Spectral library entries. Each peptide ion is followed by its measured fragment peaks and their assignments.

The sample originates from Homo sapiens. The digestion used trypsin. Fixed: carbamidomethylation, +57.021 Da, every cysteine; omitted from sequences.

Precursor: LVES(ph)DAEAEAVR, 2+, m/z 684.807
258.148 4
274.188 4 y2
345.230 5 y3
367.126 4
381.178 10
474.268 7 y4
489.244 5
496.170 4
503.304 5
507.149 5
509.257 5
511.153 4
511.731 4
521.238 13
530.744 4
545.303 16 y5
566.261 4
567.201 6
578.159 4
578.731 41 y10++
579.278 6 y11-H3PO4++
586.267 5
586.767 8
593.780 4
597.283 9 b6-H3PO4
603.350 8
625.236 5
626.755 4
626.813 8
626.835 9
628.266 4 y11++
635.264 4
635.758 18
635.777 4
635.840 11
653.222 4
656.339 4 y6-H2O
670.320 4
674.333 5
674.356 12 y6
674.434 4
675.799 12 prec-H2O++
676.287 6 prec-NH3++
695.256 4 b6
716.435 8
745.385 9 y7
777.327 4
798.361 6
824.303 6 b7
845.467 4
860.412 11 y8
929.429 16 y9-H3PO4
947.449 7
958.430 7
1027.413 17 y9
1058.477 42 y10-H3PO4
1138.449 13 y10-H2O
1156.453 11 y10
1158.464 7
1270.627 54
1270.669 19
1350.608 20
1368.498 9
1368.603 100 prec
Posterior probability: 0.99

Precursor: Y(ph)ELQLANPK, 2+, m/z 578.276
216.047 46
227.010 11
282.051 15
299.191 14
330.074 12
335.699 21 y6++
345.086 12 a2
356.236 9
358.214 14 y3
373.082 41 b2
374.231 12
411.212 14
414.225 14
425.792 11
428.261 14
429.245 36 y4
440.171 14
441.141 15
469.141 11
486.162 23 b3
503.200 17
507.294 17
530.327 8
539.190 19
540.324 8
542.328 70 y5
542.337 73
542.359 14
552.249 17
560.779 14
568.219 14
570.087 10
596.222 8 b4-H2O
600.276 11
619.327 6
626.265 6
642.216 11
653.333 13
653.360 26 y6-NH3
653.380 15
653.406 9
664.408 9
670.248 5
670.384 59 y6
681.297 5
688.247 14
718.600 5
735.454 7
761.440 7
767.459 6
781.332 10 b6-NH3
783.473 100 y7
799.476 11
825.355 12
880.365 8
892.425 10
894.462 7
895.368 8 b7-NH3
901.539 8
912.510 22 y8
916.978 5
922.509 5
1028.411 6
1055.484 7
Posterior probability: 0.99

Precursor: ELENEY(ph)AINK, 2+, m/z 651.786
261.196 9
372.178 9 b3
406.184 10
409.179 11 y6++
445.276 27 y4
445.300 10
448.692 12
449.196 13
450.178 9
455.104 9
458.201 13
469.193 13 b4-NH3
487.133 9
488.219 11
513.701 9
513.712 13
518.280 11
531.222 17
531.267 10
543.187 10
543.776 10
544.306 20
558.157 30 int NEY(ph)A
571.245 14
580.230 18
593.794 10
597.247 28 b5-H2O
600.146 11
634.157 10
634.267 19
642.284 10
642.781 10 prec-H2O++
642.802 9
669.189 22
687.212 10
688.308 100 y5
688.336 10
765.261 13
799.337 26 y6-H2O
800.311 28 y6-NH3
817.350 95 y6
817.385 11
818.341 9
822.292 10
823.253 36
840.284 20 b6-H2O
842.272 9
845.453 10
893.294 22
911.314 11 b7-H2O
912.305 32 b7-NH3
914.366 11 y7-NH3
931.395 99 y7
931.418 24
933.373 13
942.369 10
1025.400 15 b8-NH3
1042.408 18 b8
1042.425 47 y8-H2O
1043.410 32 y8-NH3
1060.432 61 y8
1185.489 9
1301.563 77
1303.544 28
Posterior probability: 0.99

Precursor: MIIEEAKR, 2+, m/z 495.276
367.205 4
380.199 4
429.755 6 y7++
440.214 4
450.206 2
459.811 3
475.224 5
487.255 4 b4
499.214 3
503.292 16 y4
503.317 3
519.796 1
531.335 4
541.240 3
569.317 3
597.324 2
615.267 1
615.321 4
629.360 3
632.016 2
632.337 34 y5
632.363 1
637.109 1
650.232 2
688.405 3
695.363 1
717.312 2
728.390 5 y6-NH3
745.392 4
745.422 100 y6
745.448 11
745.820 2
746.219 2
748.970 2
751.312 2
753.197 1
755.404 3
807.315 2
808.373 3
808.390 3
811.444 1
858.503 18 y7
858.531 2
859.517 3
868.488 4
874.349 3
876.470 3
879.398 2
879.423 3
913.510 2
918.782 1
989.549 15 prec
Posterior probability: 0.85
Other candidates: MLLEEAKR (confidence 0.10)